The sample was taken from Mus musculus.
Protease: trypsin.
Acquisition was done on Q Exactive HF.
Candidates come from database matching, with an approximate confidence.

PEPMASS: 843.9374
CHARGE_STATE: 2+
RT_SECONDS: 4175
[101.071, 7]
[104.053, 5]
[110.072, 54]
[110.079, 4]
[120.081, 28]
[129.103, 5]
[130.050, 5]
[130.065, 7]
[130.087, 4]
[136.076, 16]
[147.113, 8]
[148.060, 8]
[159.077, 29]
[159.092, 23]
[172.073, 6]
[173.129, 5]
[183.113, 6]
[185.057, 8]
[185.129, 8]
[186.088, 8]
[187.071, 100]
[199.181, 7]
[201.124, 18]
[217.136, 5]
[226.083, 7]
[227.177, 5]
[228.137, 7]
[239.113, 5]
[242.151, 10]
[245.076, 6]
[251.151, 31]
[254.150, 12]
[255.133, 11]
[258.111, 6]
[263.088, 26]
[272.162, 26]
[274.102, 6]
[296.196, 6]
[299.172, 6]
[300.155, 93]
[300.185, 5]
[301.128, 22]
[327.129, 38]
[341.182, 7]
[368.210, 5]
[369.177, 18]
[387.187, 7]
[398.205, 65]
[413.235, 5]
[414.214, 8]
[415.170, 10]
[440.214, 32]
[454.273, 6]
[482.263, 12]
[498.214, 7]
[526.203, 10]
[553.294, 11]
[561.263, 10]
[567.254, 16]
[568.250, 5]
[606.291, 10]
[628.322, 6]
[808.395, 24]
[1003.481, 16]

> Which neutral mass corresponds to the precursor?
1685.860 Da, i.e. (m/z − 1.00728) × 2.

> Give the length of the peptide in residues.
Residue count: 15.

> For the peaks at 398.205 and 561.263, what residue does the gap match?
Between the peaks lies a gap of 163.058, matching tyrosine (Y), for which the residue mass is 163.063.

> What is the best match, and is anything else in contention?
DALLSALSIQNYHLE
Assignment confidence: 99%

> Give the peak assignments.
| m/z | ion |
|---|---|
| 101.071 | Q immonium |
| 110.072 | H immonium |
| 130.050 | y1-18 |
| 136.076 | Y immonium |
| 148.060 | y1 |
| 159.077 | a2 |
| 173.129 | int. LS-28 |
| 183.113 | int. LS-18 |
| 185.129 | int. AL |
| 187.071 | b2 |
| 199.181 | int. LL-28 |
| 201.124 | int. LS |
| 227.177 | int. LL |
| 242.151 | int. IQ |
| 251.151 | int. HL |
| 272.162 | a3 |
| 300.155 | b3 |
| 301.128 | int. YH |
| 398.205 | y3 |
| 413.235 | b4 |
| 414.214 | int. YHL |
| 415.170 | int. NYH |
| 482.263 | b5-18 |
| 553.294 | b6-18 |
| 561.263 | y4 |
| 1003.481 | y8 |